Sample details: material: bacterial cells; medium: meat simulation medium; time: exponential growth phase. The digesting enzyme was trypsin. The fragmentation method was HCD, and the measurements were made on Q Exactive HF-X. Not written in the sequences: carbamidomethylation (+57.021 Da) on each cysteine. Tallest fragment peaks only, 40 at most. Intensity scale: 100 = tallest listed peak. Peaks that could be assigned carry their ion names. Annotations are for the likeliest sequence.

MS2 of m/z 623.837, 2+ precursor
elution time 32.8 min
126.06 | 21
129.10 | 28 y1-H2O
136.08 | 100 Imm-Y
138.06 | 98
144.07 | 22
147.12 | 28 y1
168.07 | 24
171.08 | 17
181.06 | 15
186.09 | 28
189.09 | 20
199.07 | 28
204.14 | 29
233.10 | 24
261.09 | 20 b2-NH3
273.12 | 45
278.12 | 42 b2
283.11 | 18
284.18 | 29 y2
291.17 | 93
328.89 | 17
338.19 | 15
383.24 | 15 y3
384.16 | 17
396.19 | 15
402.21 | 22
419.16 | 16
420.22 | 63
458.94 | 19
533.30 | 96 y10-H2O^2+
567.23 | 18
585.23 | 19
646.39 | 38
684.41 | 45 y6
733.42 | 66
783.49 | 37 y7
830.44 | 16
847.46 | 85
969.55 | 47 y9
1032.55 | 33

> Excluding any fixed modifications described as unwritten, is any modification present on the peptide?
No modifications to list.

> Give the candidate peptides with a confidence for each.
  YNGEVSTIVHK	0.99
Likely co-fragmented peptide: ESGQNSILESGK/2 at m/z 624.82, with y2 at 204.14, y3 at 291.17, y4 at 420.22, y6 at 646.39, y7 at 733.42, y8 at 847.46, y10 at 1032.55